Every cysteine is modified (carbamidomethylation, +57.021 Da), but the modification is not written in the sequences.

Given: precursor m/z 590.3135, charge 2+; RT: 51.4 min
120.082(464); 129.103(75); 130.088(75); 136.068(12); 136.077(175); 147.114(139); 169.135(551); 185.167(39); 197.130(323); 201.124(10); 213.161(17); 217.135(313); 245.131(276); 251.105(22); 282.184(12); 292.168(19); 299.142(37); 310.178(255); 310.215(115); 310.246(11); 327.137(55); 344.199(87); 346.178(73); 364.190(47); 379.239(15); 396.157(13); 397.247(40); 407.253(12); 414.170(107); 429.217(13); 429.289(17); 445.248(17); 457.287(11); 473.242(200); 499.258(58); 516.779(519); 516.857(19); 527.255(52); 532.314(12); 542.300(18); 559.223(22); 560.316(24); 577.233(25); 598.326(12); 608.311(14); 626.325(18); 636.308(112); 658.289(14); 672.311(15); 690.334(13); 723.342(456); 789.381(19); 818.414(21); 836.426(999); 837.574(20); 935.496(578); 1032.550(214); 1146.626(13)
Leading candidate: FPVLSYYYK
Probability correct: 0.99
Calculated mass: 1178.6012 Da | Error: +9.5 ppm | Cleavages seen: 8 of 8 | From protein: Phosphatidylinositol-3-phosphate phosphatase MTMR7 (MTMR7, Q9Y216) | Species: Homo sapiens
Identified fragments: 836.426 -> y6; 935.496 -> y7; 169.135 -> int(PV-CO); 516.779 -> y8^2; 120.082 -> imm(F); 723.342 -> y5; 197.130 -> int(PV); 217.135 -> a2; 245.131 -> b2; 310.178 -> y2; 1032.550 -> y8; 473.242 -> y3; 136.077 -> imm(Y); 147.114 -> y1; 310.215 -> int(PVL); 636.308 -> y4; 414.170 -> int(SYY); 344.199 -> b3; 130.088 -> y1-NH3; 129.103 -> y1-H2O; 346.178 -> int(LSY-H2O); 327.137 -> int(YY); 527.255 -> int(LSYY); 364.190 -> int(LSY); 397.247 -> int(PVLS); 185.167 -> int(VL-CO); 299.142 -> int(YY-CO); 577.233 -> int(SYYY); 560.316 -> int(PVLSY); 251.105 -> int(SY); 818.414 -> y6-H2O; 292.168 -> y2-H2O; 213.161 -> int(VL); 429.289 -> a4; 396.157 -> int(SYY-H2O); 457.287 -> b4; 201.124 -> int(LS)

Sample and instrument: Species sampled: Homo sapiens. The protein sample was treated with trypsin for digestion. Frag. method: HCD.